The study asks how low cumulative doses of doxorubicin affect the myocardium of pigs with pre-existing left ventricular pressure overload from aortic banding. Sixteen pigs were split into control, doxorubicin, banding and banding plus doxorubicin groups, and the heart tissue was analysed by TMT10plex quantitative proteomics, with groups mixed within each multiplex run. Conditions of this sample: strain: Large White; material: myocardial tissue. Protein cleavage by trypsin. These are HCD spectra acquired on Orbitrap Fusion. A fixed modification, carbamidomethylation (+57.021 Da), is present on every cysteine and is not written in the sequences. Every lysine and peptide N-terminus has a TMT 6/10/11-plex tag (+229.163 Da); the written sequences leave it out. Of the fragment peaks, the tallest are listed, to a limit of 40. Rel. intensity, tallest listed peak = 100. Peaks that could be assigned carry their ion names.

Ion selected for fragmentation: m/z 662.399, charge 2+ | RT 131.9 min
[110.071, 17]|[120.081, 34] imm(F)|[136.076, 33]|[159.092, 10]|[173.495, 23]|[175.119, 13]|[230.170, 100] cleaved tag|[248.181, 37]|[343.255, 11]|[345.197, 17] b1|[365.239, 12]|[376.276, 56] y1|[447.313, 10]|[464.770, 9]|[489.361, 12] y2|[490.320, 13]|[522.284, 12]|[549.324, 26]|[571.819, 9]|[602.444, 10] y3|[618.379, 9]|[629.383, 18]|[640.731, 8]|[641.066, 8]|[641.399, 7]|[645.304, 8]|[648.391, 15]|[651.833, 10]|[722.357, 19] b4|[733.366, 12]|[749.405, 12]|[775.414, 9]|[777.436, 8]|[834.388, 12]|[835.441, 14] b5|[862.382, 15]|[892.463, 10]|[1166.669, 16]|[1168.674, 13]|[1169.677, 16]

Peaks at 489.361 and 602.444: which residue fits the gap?
Here the gap is 113.083, a match for leucine or isoleucine (L/I) with its residue mass of 113.084.

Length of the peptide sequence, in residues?
Residues: 7.

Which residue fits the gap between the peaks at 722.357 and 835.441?
The observed gap, 113.084, agrees with the residue mass of leucine or isoleucine (L/I), 113.084.

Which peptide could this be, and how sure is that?
DTFELLK [99%]

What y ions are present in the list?
y1, y2 and y3.

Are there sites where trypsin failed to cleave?
None present.